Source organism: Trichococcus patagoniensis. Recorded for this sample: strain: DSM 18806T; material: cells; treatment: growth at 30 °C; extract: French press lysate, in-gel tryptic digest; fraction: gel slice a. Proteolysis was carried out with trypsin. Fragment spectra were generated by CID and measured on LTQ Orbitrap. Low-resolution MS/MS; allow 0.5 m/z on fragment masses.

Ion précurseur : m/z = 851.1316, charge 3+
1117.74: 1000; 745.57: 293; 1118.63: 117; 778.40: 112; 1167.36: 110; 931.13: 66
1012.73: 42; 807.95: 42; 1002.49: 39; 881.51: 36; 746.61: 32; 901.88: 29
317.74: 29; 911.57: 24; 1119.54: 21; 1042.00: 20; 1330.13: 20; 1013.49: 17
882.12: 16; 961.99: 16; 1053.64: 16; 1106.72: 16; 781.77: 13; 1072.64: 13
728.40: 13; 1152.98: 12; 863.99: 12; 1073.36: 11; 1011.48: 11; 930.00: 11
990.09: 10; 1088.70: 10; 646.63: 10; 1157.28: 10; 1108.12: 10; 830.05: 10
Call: AFVPLYVAEDSGIEEKIETIVTK, probability 90%
Mods: none; Error: +10.2 ppm; Cleavages seen: 5 of 22; Organism: Trichococcus patagoniensis; Neutral mass: 2550.373 Da; Stretches of unproven order: A1-F2, P4-L5, A8-K23
What each peak is: y20(3+) = 745.57, y21(3+) = 778.40, y16(2+) = 881.51, y17(2+) = 931.13, y18(2+) = 1012.73, y20(2+) = 1117.74, y21(2+) = 1167.36